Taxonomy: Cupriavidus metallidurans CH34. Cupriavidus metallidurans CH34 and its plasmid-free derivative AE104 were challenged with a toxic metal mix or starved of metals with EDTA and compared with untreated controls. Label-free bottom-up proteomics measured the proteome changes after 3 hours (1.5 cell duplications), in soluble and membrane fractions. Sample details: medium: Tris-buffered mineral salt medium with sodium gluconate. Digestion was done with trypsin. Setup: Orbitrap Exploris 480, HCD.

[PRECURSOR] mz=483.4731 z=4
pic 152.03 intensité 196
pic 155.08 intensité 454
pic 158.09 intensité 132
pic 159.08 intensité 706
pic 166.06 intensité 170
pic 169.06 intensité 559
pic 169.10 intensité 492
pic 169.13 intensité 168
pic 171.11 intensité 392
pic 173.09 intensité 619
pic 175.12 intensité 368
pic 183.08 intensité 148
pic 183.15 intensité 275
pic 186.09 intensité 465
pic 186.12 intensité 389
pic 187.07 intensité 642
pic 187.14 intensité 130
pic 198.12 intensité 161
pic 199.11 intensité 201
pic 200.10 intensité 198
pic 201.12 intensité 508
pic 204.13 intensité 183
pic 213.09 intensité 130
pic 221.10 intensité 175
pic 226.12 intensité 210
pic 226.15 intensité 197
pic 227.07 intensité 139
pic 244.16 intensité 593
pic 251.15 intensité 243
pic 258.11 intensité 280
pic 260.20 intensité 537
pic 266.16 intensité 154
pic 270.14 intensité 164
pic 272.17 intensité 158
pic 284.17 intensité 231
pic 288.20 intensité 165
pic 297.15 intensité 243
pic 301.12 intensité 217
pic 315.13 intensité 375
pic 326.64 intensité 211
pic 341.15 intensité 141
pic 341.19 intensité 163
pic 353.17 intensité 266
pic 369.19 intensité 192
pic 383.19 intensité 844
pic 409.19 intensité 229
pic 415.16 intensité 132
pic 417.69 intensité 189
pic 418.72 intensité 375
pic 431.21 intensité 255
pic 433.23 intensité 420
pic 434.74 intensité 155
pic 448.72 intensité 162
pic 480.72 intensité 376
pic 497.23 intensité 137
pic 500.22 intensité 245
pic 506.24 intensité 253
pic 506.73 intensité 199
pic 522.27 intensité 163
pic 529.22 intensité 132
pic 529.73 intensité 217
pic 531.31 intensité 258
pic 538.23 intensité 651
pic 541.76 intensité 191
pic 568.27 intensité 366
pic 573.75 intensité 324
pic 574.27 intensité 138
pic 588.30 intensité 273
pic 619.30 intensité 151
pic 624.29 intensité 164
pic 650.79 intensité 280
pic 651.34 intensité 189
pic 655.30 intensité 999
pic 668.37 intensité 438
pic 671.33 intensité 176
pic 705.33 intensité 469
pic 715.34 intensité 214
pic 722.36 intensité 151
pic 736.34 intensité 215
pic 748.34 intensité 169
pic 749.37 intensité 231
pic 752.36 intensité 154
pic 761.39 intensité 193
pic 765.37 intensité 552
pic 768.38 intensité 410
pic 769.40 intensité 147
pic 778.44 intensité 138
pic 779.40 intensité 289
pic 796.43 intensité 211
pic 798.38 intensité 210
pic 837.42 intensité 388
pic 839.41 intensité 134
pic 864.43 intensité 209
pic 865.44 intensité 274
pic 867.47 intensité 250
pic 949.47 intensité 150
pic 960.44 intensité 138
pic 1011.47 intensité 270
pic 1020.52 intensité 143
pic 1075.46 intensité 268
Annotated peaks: 158.09 = a(2), 169.06 = b(2)-NH3, 186.09 = b(2), 200.10 = int. AAG, 258.11 = int. DAA, 266.16 = y(2)-H2O, 284.17 = y(2), 301.12 = b(3), 431.21 = y(3), 448.72 = y(8)-CH4SO++, 480.72 = y(8)++, 500.22 = b(6), 506.24 = y(9)-CH4SO++, 529.22 = y(9)-H2O++, 529.73 = y(9)-NH3++, 538.23 = y(9)++, 541.76 = y(10)-CH4SO++, 568.27 = y(4), 573.75 = y(10)++, 624.29 = y(11)++, 650.79 = y(12)-H2O++, 651.34 = y(5)-CH4SO, 715.34 = y(5), 736.34 = y(14)-NH3++, 798.38 = y(6)-H2O, 839.41 = y(7)-CH4SO, 960.44 = y(8), 1011.47 = y(9)-CH4SO, 1075.46 = y(9)
Top candidate: GQDAAGIATAN(deam)GSTFHM(ox)HK
Match confidence: 98%
Modifications: deamidation on N11 and oxidation on M17 | Error: -0.3 ppm | Cleavages seen: 11 of 18 | Species: Cupriavidus metallidurans | Order taken from the database: G1-Q2, A4-G6, I7-A8, G12-T14, H18-K19